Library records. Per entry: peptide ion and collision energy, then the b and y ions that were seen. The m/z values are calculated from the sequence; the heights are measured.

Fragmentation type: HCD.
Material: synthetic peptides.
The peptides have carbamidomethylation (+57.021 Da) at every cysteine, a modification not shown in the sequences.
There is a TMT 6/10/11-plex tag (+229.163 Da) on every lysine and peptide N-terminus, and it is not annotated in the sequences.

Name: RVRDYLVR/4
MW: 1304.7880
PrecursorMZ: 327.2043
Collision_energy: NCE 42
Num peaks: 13
175.119 999 y1
193.639 220 b1++
194.139 30 y3++
214.485 100 b3+++
252.827 330 b4+++
274.187 649 y2
321.224 40 b3++
386.271 60 b1
387.271 200 y3
460.769 60 y7++
485.340 60 b2
550.335 120 y4
665.362 80 y5

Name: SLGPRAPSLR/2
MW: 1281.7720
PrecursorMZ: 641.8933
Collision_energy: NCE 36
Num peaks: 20
175.119 999 y1
272.166 20 y5++
288.203 50 y2
317.202 230 b1
370.734 30 b5++
406.253 20 b6++
427.254 60 y8++
430.286 120 b2
472.288 100 y4
483.796 60 y9++
487.308 100 b3
498.295 30 b8++
543.325 140 y5
554.837 140 b9++
740.462 100 b5
796.479 30 y7
811.499 60 b6
853.500 60 y8
995.584 30 b8
1108.668 430 b9

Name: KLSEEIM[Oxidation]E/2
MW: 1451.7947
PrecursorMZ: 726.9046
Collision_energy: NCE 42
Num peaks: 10
148.060 50 y1
295.096 100 y2
458.797 440 b4++
523.318 999 b5++
579.860 140 b6++
587.428 140 b1
700.512 40 b2
787.544 30 b3
916.587 90 b4
1045.629 120 b5

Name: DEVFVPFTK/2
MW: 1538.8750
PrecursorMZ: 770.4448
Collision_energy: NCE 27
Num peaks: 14
345.197 130 b1
361.226 20 y4++
376.276 100 y1
474.240 190 b2
477.323 70 y2
573.308 250 b3
624.392 20 y3
720.377 330 b4
721.445 999 y4
819.445 719 b5
967.581 160 y6
1063.566 20 b7
1066.650 60 y7
1195.692 40 y8

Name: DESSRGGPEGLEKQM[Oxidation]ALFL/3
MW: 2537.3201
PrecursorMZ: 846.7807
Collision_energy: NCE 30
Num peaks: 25
132.102 53 y1
279.170 438 y2
345.197 473 b1
402.706 333 b5++
431.217 88 b6++
459.728 140 b7++
474.240 228 b2
508.254 88 b8++
561.272 70 b3
572.775 999 b9++
648.304 53 b4
657.828 123 b11++
722.349 491 b12++
804.405 88 b5
900.978 123 b13++
918.448 53 b7
965.008 175 b14++
1033.051 105 y17++
1038.525 70 b15++
1074.044 53 b16++
1097.572 53 y18++
1130.586 70 b17++
1144.543 70 b9
1394.792 53 y10
1443.691 53 b12

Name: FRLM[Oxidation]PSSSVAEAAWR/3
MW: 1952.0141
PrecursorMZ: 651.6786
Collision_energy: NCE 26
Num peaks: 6
175.119 999 y1
503.272 999 y4
703.352 999 y6
725.882 999 b11++
761.400 500 b12++
796.919 500 b13++

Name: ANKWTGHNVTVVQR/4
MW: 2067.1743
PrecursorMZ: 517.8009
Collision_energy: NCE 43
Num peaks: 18
175.119 290 y1
301.207 50 b1
303.178 80 y2
386.758 280 b3++
402.246 180 y3
415.250 40 b2
418.577 80 b7+++
456.591 160 b8+++
479.797 190 b4++
489.614 10 b9+++
501.314 220 y4
530.321 410 b5++
558.832 999 b6++
602.362 420 y5
627.361 100 b7++
684.383 30 b8++
701.430 100 y6
815.473 80 y7

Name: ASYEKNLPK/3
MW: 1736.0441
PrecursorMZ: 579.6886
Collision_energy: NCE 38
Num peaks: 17
301.207 176 b1
376.276 147 y1
388.239 118 b2
473.328 999 y2
519.305 147 b5++
529.360 176 y5++
551.303 59 b3
576.327 529 b6++
586.413 118 y3
593.882 88 y6++
632.869 411 b7++
675.413 88 y7++
680.345 147 b4
700.456 118 y4
718.929 264 y8++
1151.646 29 b6
1264.730 59 b7

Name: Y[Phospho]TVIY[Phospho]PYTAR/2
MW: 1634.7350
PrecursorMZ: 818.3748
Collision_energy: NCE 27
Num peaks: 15
175.119 679 y1
246.156 450 y2
347.204 260 y3
473.200 320 b1
574.248 200 b2
607.320 869 y5
673.316 230 b3
786.400 999 b4
850.349 759 y6
963.434 200 y7
1029.430 659 b5
1062.502 190 y8
1163.550 170 y9
1289.546 130 b7
1461.631 110 b9

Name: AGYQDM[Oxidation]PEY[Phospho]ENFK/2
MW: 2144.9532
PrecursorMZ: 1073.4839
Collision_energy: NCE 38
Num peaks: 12
301.207 200 b1
358.229 210 b2
376.276 400 y1
521.292 250 b3
523.344 230 y2
637.387 240 y3
649.351 180 b4
764.378 999 b5
766.430 120 y4
911.413 60 b6
1009.459 90 y5
1235.555 190 y7

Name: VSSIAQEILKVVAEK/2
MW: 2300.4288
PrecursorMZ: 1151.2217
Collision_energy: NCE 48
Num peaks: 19
329.239 639 b1
376.276 310 y1
416.271 649 b2
503.303 999 b3
505.318 120 y2
576.355 200 y3
616.387 539 b4
675.424 120 y4
687.424 480 b5
764.479 60 b10++
774.492 90 y5
814.013 10 b11++
815.482 440 b6
944.525 629 b7
1057.609 210 b8
1131.750 40 y6
1170.693 90 b9
1244.834 10 y7
1527.951 30 b10

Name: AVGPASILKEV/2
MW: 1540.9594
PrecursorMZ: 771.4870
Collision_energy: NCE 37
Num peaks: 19
301.207 999 b1
400.276 739 b2
457.297 410 b3
543.342 10 y8++
554.350 20 b4
604.387 310 y3
625.387 140 b5
648.426 340 b9++
712.419 240 b6
712.948 420 b10++
717.471 310 y4
825.503 180 b7
830.555 100 y5
917.587 140 y6
938.587 140 b8
988.624 50 y7
1085.677 210 y8
1142.698 440 y9
1241.767 220 y10

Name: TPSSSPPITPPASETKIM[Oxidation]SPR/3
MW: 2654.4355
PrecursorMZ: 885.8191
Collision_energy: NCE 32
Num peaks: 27
175.119 20 y1
272.172 70 y2
331.218 639 b1
359.204 50 y3
506.239 20 y4
515.303 50 b3
539.318 70 y7++
602.335 130 b4
619.323 10 y5
689.367 669 b5
731.400 60 y11++
779.927 999 y12++
830.451 220 y13++
935.519 50 y15++
984.045 240 y16++
996.556 170 b8
1019.067 30 b16++
1027.561 20 y17++
1071.077 20 y18++
1075.609 20 b17++
1077.629 20 y7
1097.604 350 b9
1163.120 160 y20++
1293.703 20 y9
1364.740 10 y10
1461.793 50 y11
1558.846 100 y12